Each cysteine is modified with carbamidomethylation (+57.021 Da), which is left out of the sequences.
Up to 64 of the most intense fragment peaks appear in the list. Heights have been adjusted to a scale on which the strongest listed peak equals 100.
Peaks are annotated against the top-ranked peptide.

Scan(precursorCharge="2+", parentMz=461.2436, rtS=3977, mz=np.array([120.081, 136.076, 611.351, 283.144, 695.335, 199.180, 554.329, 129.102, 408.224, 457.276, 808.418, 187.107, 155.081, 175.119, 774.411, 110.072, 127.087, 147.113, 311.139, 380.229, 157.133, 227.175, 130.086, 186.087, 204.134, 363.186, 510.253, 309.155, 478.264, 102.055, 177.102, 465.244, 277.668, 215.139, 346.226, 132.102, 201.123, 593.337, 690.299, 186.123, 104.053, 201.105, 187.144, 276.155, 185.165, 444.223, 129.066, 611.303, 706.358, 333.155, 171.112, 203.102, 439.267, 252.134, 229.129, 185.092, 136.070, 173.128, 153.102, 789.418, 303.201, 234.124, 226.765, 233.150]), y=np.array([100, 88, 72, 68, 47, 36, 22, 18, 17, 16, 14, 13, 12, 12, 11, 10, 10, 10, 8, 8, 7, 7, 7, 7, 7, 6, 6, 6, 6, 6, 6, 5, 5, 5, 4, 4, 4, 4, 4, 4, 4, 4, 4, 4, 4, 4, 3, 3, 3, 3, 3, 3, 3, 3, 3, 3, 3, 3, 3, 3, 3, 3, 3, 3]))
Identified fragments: {"120.081": "Imm-F", "127.087": "internal GP-CO", "129.102": "y1-H2O", "130.086": "y1-NH3", "136.076": "Imm-Y", "147.113": "y1", "155.081": "internal GP", "186.123": "y2-H2O", "187.107": "y2-NH3", "204.134": "y2", "252.134": "internal GPP", "277.668": "y6^2", "283.144": "a2", "303.201": "y3", "309.155": "internal GPPG", "311.139": "b2", "408.224": "internal PPGVG", "457.276": "y5", "554.329": "y6", "611.351": "y7", "774.411": "y8"}
Putative IDs:
#1 FYGPPGVGK	99%
Modifications: none | Calculated monoisotopic mass: 920.4756 Da | Matched intensity: 64% | Protein: Lon protease homolog, mitochondrial (LONP1, P36776) | Position in protein: 521-529 | Protein's organism: Homo sapiens | Observed mass: 920.473 Da | Cleavage: one end was not made by the enzyme | Order taken from the database: P5-G6

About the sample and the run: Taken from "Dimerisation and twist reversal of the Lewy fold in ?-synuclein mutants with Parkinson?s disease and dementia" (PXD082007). The specimen is from Homo sapiens. enzyme=trypsin. Ions fragmented via HCD.